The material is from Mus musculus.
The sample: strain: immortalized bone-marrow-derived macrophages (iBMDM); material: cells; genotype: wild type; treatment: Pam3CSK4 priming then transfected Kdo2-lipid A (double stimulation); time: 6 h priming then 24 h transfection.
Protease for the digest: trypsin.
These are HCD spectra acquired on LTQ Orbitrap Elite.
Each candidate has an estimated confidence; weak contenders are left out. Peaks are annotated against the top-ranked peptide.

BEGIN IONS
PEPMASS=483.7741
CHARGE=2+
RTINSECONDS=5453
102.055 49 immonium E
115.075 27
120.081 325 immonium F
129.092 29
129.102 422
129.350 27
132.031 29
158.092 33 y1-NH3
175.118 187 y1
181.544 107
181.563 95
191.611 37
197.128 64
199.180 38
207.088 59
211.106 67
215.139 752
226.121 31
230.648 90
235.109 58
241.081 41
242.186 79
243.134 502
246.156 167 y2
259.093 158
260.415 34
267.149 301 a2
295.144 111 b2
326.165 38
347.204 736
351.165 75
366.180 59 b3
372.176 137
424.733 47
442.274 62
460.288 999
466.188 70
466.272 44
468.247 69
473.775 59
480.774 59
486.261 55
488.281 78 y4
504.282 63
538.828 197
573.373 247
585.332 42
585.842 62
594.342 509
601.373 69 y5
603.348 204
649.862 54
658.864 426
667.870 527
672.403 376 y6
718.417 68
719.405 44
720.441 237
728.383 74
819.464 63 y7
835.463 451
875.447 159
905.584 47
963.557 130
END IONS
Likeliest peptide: FFAIEIAR 0.85; other 0.15
Formula: C47H71N11O11; Theoretical neutral mass: 965.5335 Da; Precursor error: +0.2 ppm; Explained intensity: 17%; Bonds covered: 6 of 7; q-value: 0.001; Precursor neutral mass: 965.534 Da; Termini: one end was not made by the enzyme; Residues whose order the peaks leave open: E5-I6